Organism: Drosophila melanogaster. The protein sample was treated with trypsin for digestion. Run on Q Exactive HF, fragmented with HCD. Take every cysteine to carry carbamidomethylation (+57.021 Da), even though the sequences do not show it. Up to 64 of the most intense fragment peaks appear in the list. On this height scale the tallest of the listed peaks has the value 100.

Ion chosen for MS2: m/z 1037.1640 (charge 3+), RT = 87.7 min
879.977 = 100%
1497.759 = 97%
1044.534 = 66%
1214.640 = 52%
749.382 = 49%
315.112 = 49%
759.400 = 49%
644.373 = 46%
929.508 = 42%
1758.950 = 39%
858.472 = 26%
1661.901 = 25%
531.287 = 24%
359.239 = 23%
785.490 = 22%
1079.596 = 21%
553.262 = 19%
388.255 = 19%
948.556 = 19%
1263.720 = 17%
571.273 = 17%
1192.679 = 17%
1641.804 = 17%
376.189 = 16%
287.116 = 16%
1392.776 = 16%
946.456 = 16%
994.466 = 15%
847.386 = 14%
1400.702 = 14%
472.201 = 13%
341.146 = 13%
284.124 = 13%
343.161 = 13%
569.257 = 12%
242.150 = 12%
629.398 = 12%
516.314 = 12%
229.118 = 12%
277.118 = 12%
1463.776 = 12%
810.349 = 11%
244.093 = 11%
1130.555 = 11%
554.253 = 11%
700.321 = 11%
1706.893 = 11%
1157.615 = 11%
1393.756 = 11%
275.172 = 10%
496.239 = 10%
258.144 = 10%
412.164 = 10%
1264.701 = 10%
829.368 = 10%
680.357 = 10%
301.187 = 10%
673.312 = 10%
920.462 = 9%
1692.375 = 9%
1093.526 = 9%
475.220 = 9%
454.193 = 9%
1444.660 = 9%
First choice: EVENVEFVFEVM(ox)GSPGEGIDAVDLGDALR (very strong, 99%)
Mods: oxidation on M12
Formula: C135H209N33O49S
Calculated mass: 3108.4598 Da
Share of listed intensity explained: 56%
Bonds covered: 19 of 28
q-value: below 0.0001
Observed mass: 3108.470 Da
Residues the ladder does not order: E1-V2, E3-N4, E10-M12, G13-S14, G16-E17, G25-D26, A27-R29
Ion assignments: 359.239 y3 +ALR, 531.287 y5 +GD, 644.373 y6 +L, 759.400 y7 +D, 858.472 y8 +V, 929.508 y9 +A, 1044.534 y10 +D, 1157.615 y11 +I, 1214.640 y12 +G, 1400.702 y14 +GE, 1497.759 y15 +P, 749.382 y15++, 1641.804 y17 +GS, 229.118 b2 +EV, 472.201 b4 +EN, 571.273 b5 +V, 700.321 b6 +E, 847.386 b7 +F, 946.456 b8 +V, 1093.526 b9 +F, 454.193 b4-H2O, 553.262 b5-H2O, 554.253 b5-NH3, 829.368 b7-H2O, 244.093 EN internal, 277.118 EF internal, 284.124 PGE internal, 341.146 PGEG internal, 343.161 VEN internal, 376.189 VEF internal, 569.257 PGEGID internal